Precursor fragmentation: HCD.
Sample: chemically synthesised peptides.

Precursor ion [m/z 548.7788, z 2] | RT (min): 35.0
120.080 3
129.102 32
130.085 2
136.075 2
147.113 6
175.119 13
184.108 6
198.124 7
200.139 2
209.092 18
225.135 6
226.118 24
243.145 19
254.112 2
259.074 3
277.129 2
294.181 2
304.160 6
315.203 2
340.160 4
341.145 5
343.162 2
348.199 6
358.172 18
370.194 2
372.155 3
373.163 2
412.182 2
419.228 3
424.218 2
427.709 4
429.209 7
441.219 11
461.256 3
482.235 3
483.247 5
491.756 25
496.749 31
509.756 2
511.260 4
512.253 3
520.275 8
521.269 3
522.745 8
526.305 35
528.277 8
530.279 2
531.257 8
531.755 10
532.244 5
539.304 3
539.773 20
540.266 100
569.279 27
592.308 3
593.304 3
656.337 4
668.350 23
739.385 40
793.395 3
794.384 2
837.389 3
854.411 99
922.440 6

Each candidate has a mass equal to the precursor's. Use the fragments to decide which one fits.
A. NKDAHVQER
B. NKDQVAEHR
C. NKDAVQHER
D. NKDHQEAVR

Candidate C.

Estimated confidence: 0.99
Assignments: 175.119 [y1], 304.160 [y2], 441.219 [y3], 569.279 [y4], 668.350 [y5], 739.385 [y6], 370.194 [y6 2+], 854.411 [y7], 427.709 [y7 2+], 491.756 [y8 2+], 243.145 [b2], 358.172 [b3], 429.209 [b4], 528.277 [b5], 656.337 [b6], 793.395 [b7], 922.440 [b8], 837.389 [y7-NH3], 483.247 [y8-NH3 2+], 225.135 [b2-H2O], 226.118 [b2-NH3], 340.160 [b3-H2O], 341.145 [b3-NH3], 412.182 [b4-NH3], 539.773 [prec-H2O 2+], 540.266 [prec-NH3 2+]